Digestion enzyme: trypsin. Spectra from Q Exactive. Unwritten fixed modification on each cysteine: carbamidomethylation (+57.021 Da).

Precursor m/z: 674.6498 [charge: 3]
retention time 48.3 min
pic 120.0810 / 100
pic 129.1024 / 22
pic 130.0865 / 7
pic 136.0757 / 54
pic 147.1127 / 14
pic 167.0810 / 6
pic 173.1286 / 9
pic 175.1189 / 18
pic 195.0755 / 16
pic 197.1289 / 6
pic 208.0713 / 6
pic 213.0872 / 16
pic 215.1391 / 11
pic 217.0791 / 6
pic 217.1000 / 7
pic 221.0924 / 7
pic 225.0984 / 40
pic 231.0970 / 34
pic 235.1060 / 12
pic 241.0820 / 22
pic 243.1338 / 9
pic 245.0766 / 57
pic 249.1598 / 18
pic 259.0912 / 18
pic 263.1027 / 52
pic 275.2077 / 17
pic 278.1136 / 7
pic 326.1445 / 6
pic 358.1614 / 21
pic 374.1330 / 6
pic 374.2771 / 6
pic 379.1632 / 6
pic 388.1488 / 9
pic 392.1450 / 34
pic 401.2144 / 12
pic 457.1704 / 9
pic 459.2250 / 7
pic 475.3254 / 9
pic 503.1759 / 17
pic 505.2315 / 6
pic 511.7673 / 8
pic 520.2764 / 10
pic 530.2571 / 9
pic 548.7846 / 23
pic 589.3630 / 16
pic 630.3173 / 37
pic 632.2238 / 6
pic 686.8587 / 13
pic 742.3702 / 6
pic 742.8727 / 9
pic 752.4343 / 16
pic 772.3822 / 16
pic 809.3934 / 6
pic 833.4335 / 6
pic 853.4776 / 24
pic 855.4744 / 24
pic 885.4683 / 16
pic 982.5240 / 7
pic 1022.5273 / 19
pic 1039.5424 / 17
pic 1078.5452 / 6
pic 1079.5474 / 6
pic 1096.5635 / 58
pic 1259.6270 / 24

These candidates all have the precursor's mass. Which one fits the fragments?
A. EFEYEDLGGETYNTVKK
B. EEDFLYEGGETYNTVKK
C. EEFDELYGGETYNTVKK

The peptide is EEFDELYGGETYNTVKK (C). The b and y ions that match come to 12 for A, 14 for B and 16 for C.

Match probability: 0.99
Annotated peaks: immonium F (120.0810) | y1-H2O (129.1024) | y1-NH3 (130.0865) | immonium Y (136.0757) | y1 (147.1127) | internal EL-CO (215.1391) | internal DE-CO (217.0791) | internal YG (221.0924) | a2 (231.0970) | internal FD-CO (235.1060) | b2-H2O (241.0820) | internal EL (243.1338) | internal DE (245.0766) | b2 (259.0912) | internal FD (263.1027) | y2 (275.2077) | internal YN (278.1136) | internal DEL (358.1614) | internal EFD-H2O (374.1330) | y3 (374.2771) | internal TYN (379.1632) | b3-H2O (388.1488) | internal EFD (392.1450) | y4 (475.3254) | b4-H2O (503.1759) | internal FDEL (505.2315) | y9 2+ (520.2764) | y10 2+ (548.7846) | y5 (589.3630) | y11 2+ (630.3173) | b5-H2O (632.2238) | y12 2+ (686.8587) | y13-H2O 2+ (742.3702) | y13-NH3 2+ (742.8727) | y6 (752.4343) | y7 (853.4776) | y8 (982.5240) | y9 (1039.5424) | y10-H2O (1078.5452) | y10-H2O isotope (1079.5474) | y10 (1096.5635) | y11 (1259.6270)